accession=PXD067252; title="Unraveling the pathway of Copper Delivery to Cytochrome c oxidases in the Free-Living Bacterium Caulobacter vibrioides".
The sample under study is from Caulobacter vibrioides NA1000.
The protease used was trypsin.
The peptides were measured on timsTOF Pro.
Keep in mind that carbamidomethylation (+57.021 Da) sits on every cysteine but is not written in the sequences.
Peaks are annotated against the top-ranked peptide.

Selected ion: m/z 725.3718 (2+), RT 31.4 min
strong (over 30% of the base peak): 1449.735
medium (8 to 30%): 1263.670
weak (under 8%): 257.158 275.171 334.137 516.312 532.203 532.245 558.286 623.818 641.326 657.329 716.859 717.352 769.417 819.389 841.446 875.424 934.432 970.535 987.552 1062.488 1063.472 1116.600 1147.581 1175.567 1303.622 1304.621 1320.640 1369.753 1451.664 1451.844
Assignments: 275.171 = y2; 334.137 = b3; 516.312 = y4; 532.203 = b5-H2O; 623.818 = y10-NH3^2; 716.859 = precursor-NH3^2; 769.417 = y6-H2O; 819.389 = b7; 934.432 = b8; 970.535 = y8-NH3; 987.552 = y8; 1062.488 = b9; 1116.600 = y9; 1175.567 = b10; 1263.670 = y10; 1303.622 = b11; 1304.621 = b11 M+1; 1449.735 = precursor
Top candidate: ADFESLRDQLQK 0.99
Modified residues: none
Precursor error: +2.1 ppm
Bonds covered: 8 of 11
Species: Caulobacter vibrioides